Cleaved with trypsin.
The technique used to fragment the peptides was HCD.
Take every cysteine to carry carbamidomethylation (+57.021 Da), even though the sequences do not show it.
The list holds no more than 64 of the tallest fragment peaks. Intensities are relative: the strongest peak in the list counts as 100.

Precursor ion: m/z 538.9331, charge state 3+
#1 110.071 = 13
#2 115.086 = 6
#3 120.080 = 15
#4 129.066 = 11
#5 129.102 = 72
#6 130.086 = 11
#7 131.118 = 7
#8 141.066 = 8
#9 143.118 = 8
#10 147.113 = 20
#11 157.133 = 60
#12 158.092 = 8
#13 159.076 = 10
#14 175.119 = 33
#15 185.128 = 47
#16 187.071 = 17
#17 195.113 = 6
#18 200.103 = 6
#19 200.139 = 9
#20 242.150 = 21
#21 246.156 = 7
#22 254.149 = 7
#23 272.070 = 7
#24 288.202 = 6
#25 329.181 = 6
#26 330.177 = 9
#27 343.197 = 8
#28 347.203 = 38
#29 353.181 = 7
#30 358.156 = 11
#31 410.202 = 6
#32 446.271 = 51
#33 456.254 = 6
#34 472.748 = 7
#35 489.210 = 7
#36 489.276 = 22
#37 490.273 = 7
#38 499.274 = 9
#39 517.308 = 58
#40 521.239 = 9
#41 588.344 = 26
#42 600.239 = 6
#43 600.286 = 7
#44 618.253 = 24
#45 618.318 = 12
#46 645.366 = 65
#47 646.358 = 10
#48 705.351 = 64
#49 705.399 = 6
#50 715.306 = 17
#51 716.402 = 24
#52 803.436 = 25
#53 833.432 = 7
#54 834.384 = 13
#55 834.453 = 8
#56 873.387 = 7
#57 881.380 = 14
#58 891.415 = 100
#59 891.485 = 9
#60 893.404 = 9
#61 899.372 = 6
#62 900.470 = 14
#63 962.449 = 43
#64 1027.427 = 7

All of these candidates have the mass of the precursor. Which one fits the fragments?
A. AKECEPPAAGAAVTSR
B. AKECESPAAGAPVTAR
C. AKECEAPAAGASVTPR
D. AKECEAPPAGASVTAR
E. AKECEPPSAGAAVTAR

Answer: E

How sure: very strong, 99%
Fragment assignments: {"y1-NH3": 158.092, "y1": 175.119, "internal AGA": 200.103, "b2": 200.139, "internal AAV": 242.150, "y2": 246.156, "b3": 329.181, "y3-NH3": 330.177, "internal AAVT": 343.197, "y3": 347.203, "internal PPSA": 353.181, "b6^2": 358.156, "internal PPSAG": 410.202, "y4": 446.271, "b4": 489.210, "y11-H2O^2": 490.273, "y11^2": 499.274, "y5": 517.308, "y6": 588.344, "b5-H2O": 600.239, "b5": 618.253, "y7": 645.366, "b6": 715.306, "y8": 716.402, "y9": 803.436, "b8-H2O": 881.380}